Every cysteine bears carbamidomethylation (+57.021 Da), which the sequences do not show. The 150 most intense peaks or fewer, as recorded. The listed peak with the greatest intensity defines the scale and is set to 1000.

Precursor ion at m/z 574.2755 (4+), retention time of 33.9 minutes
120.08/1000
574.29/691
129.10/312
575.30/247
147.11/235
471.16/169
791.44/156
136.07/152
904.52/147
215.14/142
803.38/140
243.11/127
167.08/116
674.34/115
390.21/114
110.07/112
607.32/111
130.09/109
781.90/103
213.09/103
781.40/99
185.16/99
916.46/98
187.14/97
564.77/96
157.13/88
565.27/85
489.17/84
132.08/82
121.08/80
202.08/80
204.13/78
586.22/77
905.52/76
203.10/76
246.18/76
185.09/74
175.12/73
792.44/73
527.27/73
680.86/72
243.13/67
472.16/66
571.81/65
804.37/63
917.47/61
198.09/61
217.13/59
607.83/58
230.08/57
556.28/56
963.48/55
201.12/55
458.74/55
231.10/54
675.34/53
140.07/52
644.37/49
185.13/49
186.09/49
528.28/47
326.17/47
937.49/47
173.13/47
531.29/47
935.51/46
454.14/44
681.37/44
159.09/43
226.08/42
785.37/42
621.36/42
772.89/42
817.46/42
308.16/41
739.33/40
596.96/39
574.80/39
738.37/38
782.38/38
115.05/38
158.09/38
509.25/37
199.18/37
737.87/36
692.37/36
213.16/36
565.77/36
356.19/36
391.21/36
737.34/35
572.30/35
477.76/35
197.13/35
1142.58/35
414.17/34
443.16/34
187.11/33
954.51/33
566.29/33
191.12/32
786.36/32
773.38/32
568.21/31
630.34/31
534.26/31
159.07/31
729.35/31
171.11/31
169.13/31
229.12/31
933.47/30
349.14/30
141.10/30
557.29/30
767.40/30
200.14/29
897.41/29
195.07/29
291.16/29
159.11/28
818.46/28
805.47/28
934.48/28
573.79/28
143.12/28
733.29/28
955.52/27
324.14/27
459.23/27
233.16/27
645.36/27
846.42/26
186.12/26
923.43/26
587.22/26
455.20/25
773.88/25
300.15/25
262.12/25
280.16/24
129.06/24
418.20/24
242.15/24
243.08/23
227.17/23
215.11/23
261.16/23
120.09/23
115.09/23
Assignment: QMGGDPFSNFASTHDKNTLVK
Reliability: 90%
Mods: none
Calculated mass: 2293.0797 Da
Share of listed intensity explained: 32%
Cleavages seen: 11 of 20
Peak identities:
y1: 147.11
y2: 246.18
y8^2+: 477.76
y9^2+: 528.28
y10^2+: 571.81
y11^2+: 607.32
y12^2+: 680.86
y13^2+: 737.87
y14^2+: 781.40
b5: 489.17
b6: 586.22
b7: 733.29
y1-18: 129.10
y1-17: 130.09
y14-17^2+: 772.89
y15-17^2+: 846.42
b2-17: 243.08
b5-18: 471.16
b6-18: 568.21
internal-GGD: 230.08
internal-FSN: 349.14
immonium H: 110.07
immonium F: 120.08
immonium F isotope: 121.08
b6 isotope: 587.22
y11^2+ isotope: 607.83
y13^2+ isotope: 738.37
y14-17^2+ isotope: 773.38
y14-17^2+ 2nd isotope: 773.88
y14^2+ isotope: 781.90
Likely co-fragmented peptide: ETLEFHWGK (2+, m/z 573.78): y2 204.13, b2 231.10, y3 390.21, y4 527.27, y5 674.34, y6 803.38, y7 916.46

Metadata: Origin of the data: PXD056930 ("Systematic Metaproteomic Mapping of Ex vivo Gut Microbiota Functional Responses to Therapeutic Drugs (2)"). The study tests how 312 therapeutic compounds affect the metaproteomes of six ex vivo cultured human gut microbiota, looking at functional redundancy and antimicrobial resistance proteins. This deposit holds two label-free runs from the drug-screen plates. Ex vivo fecal microbiota cultured with drugs; proteins trypsin-digested; label-free nanoLC-MS/MS on C18 tip column, 1 h gradient, Orbitrap Exploris 480, DDA top-15 HCD. Digestion was done with trypsin. Instrument: Orbitrap Exploris 480, HCD.